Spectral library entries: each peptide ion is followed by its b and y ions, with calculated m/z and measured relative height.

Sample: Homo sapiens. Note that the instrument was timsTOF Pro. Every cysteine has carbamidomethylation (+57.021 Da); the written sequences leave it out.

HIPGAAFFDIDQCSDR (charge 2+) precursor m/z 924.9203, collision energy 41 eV
251.150, 78 b2; 405.224, 87 b4; 547.299, 94 b6
665.267, 93 y5; 694.367, 86 b7; 893.378, 64 y7
1008.405, 85 y8; 1184.573, 41 b11; 1302.542, 98 y10
1373.579, 100 y11; 1598.690, 58 y14

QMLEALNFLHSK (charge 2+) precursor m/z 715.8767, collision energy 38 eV
260.106, 62 b2; 371.204, 100 y3; 373.190, 70 b3
484.288, 49 y4; 631.356, 38 y5; 745.399, 32 y6
858.483, 94 y7; 929.520, 64 y8; 1058.563, 53 y9
1060.550, 46 b9; 1171.647, 30 y10

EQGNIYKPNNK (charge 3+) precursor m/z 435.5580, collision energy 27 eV
261.156, 79 y2; 417.211, 63 b7++; 472.251, 74 y4
524.283, 100 y9++; 542.257, 90 b5; 600.346, 42 y5
763.410, 63 y6; 876.494, 64 y7

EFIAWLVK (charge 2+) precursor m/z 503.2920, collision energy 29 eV
359.265, 47 y3; 545.345, 59 y4; 616.382, 100 y5
729.466, 37 y6; 876.534, 77 y7

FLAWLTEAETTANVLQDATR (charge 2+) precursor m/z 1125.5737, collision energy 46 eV
462.231, 49 y4; 518.276, 64 b4; 590.289, 86 y5
631.360, 50 b5; 703.373, 71 y6; 732.408, 42 b6
802.442, 48 y7; 861.451, 30 b7; 916.485, 74 y8
932.488, 69 b8; 987.522, 46 y9; 1061.530, 77 b9
1088.569, 53 y10; 1189.617, 40 y11; 1263.626, 33 b11
1318.660, 44 y12; 1334.663, 100 b12; 1389.697, 61 y13
1518.740, 62 y14

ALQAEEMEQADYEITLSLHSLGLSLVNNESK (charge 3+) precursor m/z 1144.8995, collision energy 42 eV
313.187, 46 b3; 513.267, 77 b5; 591.273, 61 y5
642.309, 85 b6; 773.350, 44 b7; 890.458, 52 y8
902.392, 59 b8; 1060.563, 50 y10; 1101.488, 36 b10
1166.605, 40 y21++; 1202.124, 68 y22++; 1215.578, 100 b22++
1266.153, 44 y23++; 1330.674, 58 y24++; 1525.237, 73 y27++
1560.756, 30 y28++

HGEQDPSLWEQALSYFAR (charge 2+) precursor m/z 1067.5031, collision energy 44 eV
393.224, 36 y3; 452.189, 50 b4; 556.288, 52 y4
567.216, 83 b5; 751.301, 40 b7; 864.385, 79 b8
955.500, 48 y8; 1050.464, 95 b9; 1084.542, 100 y9
1491.686, 30 b13; 1567.790, 55 y13

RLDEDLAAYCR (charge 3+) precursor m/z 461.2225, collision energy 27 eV
335.150, 51 y2; 385.219, 52 b3; 498.213, 45 y3
499.224, 29 y8++; 514.262, 23 b4; 569.250, 39 y4
629.289, 100 b5; 640.287, 18 y5; 742.373, 28 b6
813.410, 19 b7

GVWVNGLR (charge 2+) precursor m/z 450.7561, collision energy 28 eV
288.203, 23 y2; 343.176, 47 b3; 345.224, 19 y3
459.267, 38 y4; 558.336, 100 y5; 726.393, 25 b7
744.415, 42 y6

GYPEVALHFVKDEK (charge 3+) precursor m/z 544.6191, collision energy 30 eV
221.092, 54 b2; 391.182, 61 y3; 519.277, 40 y4
543.801, 43 y9++; 593.335, 50 y10++; 618.346, 51 y5
657.856, 47 y11++; 706.383, 100 y12++; 730.377, 23 b7
765.414, 38 y6; 902.473, 17 y7; 1015.557, 15 y8
1086.594, 54 y9; 1113.573, 27 b10; 1185.663, 27 y10

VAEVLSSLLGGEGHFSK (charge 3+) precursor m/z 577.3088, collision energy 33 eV
300.155, 51 b3; 381.213, 46 y3; 466.235, 39 y9++
512.308, 66 b5; 518.272, 87 y4; 575.294, 28 y5
599.340, 35 b6; 686.372, 55 b7; 704.336, 55 y6
715.886, 54 y14++; 761.358, 83 y7; 818.379, 100 y8
912.540, 31 b9; 931.463, 63 y9; 969.562, 37 b10
1044.547, 44 y10; 1131.579, 41 y11; 1218.611, 36 y12

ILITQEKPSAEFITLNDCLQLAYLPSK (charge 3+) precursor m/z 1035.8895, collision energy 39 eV
331.198, 100 y3; 340.259, 31 b3; 441.307, 19 b4
444.282, 85 y4; 460.266, 15 y8++; 569.366, 27 b5
605.838, 88 b11++; 607.345, 61 y5; 678.382, 25 y6
679.372, 66 b12++; 698.408, 82 b6; 711.358, 34 y12++
735.914, 37 b13++; 786.438, 56 b14++; 791.466, 49 y7
826.503, 42 b7; 842.980, 58 b15++; 874.966, 47 y15++
900.001, 32 b16++; 919.525, 75 y8; 957.515, 4 b17++
1032.609, 37 y9; 1037.530, 42 b18++; 1081.625, 44 b10
1094.072, 34 b19++; 1158.101, 51 b20++; 1192.639, 47 y10
1210.668, 10 b11; 1214.643, 48 b21++; 1250.162, 47 b22++
1307.666, 24 y11; 1331.693, 41 b23++; 1333.181, 38 y23++
1357.736, 32 b12; 1388.235, 25 b24++; 1421.709, 33 y12
1440.247, 42 y25++; 1470.820, 34 b13; 1534.793, 18 y13
1571.868, 5 b14